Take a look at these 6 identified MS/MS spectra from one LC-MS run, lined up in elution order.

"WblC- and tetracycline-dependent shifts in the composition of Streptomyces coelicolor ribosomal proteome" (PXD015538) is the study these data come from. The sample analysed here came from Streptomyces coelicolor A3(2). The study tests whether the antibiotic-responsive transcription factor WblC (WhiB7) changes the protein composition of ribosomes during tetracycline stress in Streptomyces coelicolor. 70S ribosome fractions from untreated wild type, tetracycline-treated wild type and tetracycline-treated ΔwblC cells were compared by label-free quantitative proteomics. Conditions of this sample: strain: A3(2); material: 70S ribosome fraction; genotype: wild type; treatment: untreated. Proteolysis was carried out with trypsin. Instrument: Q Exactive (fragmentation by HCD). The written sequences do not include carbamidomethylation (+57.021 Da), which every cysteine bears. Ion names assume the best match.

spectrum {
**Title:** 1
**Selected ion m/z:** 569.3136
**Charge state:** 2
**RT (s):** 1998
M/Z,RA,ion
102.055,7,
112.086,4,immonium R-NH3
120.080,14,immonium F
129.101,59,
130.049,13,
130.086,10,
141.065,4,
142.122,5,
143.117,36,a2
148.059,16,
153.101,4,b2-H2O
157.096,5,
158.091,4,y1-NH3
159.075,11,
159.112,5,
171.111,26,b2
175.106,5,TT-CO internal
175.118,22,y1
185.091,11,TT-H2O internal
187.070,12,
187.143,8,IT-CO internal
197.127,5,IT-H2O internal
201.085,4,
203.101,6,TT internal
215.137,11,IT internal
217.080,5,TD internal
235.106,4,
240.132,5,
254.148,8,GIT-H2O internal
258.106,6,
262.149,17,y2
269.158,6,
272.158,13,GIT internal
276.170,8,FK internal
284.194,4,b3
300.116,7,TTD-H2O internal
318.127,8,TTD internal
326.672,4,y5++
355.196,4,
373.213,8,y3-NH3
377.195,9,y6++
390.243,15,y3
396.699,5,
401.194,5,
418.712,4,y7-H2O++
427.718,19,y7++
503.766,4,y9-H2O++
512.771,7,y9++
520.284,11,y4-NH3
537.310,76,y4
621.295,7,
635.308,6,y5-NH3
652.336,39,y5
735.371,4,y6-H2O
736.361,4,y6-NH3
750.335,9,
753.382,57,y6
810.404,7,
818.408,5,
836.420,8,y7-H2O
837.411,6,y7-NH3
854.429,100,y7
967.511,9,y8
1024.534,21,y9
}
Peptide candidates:
#1 LGITTDFKSR - 0.99
PTMs: none; Formula: C50H84N14O16; Monoisotopic mass: 1136.6190 Da; Precursor mass error: -5.6 ppm; From protein: Small ribosomal subunit protein uS3 (rpsC, Q9L0D4); Location: 12-21

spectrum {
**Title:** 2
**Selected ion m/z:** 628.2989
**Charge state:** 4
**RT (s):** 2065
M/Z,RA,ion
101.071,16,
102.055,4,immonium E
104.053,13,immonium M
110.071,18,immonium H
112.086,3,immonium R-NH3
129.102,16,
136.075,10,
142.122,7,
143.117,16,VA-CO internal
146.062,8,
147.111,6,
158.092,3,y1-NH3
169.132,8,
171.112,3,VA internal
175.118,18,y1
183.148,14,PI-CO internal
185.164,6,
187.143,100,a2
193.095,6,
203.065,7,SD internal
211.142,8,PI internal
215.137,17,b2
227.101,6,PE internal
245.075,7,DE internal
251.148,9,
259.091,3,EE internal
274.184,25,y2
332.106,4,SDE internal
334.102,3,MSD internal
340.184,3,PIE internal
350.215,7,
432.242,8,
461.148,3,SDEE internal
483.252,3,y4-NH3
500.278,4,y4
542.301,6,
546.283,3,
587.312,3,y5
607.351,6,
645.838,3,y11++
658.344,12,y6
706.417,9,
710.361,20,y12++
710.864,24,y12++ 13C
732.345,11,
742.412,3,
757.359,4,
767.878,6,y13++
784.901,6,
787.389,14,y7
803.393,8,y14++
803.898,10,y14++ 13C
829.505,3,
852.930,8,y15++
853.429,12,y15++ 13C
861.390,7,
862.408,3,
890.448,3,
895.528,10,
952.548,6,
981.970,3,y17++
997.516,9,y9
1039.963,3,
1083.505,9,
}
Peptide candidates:
#1 TLMSDEEVADERHPIEASPEVR - 0.99
PTMs: none; Formula: C104H168N30O40S; Monoisotopic mass: 2509.1755 Da; Precursor mass error: -3.6 ppm; From protein: Cytochrome bc1 complex Rieske iron-sulfur subunit (qcrA, Q9X807); Location: 122-143

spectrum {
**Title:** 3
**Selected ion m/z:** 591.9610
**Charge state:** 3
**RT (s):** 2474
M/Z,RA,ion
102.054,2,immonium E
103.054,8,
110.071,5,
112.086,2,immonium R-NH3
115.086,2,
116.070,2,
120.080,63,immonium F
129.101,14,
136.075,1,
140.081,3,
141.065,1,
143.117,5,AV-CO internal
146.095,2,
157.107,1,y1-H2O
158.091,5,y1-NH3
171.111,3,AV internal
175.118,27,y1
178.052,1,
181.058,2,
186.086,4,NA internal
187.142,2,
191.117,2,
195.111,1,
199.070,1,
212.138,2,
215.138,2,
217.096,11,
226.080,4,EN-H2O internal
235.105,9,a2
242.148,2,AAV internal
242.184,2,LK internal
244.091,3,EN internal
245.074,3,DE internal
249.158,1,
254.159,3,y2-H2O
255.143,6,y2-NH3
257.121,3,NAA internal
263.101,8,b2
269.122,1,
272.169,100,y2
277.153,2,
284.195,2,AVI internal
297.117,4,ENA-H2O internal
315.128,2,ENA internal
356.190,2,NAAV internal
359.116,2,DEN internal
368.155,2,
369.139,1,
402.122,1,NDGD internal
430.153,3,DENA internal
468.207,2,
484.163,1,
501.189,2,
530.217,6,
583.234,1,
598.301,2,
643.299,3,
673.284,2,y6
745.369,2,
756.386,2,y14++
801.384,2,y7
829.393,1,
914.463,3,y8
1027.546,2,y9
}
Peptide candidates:
#1 FDENAAVILKNDGDPR - 0.90
PTMs: none; Formula: C76H120N22O27; Monoisotopic mass: 1772.8693 Da; Precursor mass error: -4.6 ppm; From protein: Large ribosomal subunit protein uL14 (rplN, Q9L0D0); Location: 79-94

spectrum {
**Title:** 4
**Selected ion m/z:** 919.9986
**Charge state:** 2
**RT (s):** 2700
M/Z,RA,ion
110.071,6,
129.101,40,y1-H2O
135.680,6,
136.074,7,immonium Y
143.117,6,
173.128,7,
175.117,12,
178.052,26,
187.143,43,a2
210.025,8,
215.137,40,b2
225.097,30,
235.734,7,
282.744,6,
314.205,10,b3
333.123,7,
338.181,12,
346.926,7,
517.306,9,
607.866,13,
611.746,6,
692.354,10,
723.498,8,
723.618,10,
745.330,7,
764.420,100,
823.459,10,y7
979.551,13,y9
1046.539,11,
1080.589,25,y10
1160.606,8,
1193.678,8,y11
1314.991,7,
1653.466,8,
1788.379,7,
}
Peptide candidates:
#1 TLVANM[Oxidation]ITGVTQGYVKK - 0.90
PTMs: oxidation on M6; Formula: C81H139N21O25S; Monoisotopic mass: 1837.9972 Da; Precursor mass error: -7.9 ppm; From protein: Large ribosomal subunit protein uL6 (rplF, P46786); Location: 71-87

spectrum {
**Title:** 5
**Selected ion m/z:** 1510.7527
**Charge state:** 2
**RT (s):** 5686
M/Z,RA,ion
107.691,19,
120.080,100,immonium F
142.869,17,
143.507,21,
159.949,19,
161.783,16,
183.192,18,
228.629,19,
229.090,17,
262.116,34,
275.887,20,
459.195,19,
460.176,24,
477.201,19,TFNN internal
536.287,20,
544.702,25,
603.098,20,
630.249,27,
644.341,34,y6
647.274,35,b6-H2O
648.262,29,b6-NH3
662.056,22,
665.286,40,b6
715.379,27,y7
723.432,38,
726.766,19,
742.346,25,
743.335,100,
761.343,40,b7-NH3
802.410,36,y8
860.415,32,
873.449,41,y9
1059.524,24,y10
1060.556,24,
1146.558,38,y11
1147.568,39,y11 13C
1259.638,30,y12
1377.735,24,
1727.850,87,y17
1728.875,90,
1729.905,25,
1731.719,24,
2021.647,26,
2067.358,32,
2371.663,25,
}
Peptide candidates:
#1 STFNNTIVSITDPTGNVISWASAGHVGFK - 0.90
PTMs: none; Formula: C135H206N36O43; Monoisotopic mass: 3019.5039 Da; Precursor mass error: -4.3 ppm; From protein: Small ribosomal subunit protein uS11 (rpsK, P72403); Location: 30-58

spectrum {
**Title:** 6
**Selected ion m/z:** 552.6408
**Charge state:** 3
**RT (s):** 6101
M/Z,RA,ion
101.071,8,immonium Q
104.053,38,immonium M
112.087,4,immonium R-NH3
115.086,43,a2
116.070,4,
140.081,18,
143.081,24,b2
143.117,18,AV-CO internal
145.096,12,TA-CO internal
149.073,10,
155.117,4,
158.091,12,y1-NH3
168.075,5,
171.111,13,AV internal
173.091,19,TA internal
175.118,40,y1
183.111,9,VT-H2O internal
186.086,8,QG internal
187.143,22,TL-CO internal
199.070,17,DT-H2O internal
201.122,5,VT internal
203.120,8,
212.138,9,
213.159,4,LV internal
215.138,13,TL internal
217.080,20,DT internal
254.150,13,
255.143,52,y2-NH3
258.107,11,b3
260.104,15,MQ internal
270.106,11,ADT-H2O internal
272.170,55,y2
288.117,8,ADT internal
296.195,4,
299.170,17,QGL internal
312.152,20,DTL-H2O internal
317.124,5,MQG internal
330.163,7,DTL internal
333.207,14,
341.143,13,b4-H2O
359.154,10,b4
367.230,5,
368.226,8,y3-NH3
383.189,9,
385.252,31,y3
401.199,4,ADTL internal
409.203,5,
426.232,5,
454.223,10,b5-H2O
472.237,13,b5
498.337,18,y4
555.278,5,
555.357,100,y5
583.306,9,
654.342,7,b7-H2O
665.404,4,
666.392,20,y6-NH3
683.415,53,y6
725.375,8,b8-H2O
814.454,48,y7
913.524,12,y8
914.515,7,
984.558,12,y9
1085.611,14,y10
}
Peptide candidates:
#1 AADTLVTAVMQGLLPR - 0.99
PTMs: none; Formula: C72H126N20O22S; Monoisotopic mass: 1654.9076 Da; Precursor mass error: -4.3 ppm; From protein: Uncharacterized RNA methyltransferase SCO5901 (SCO5901, O54099); Location: 292-307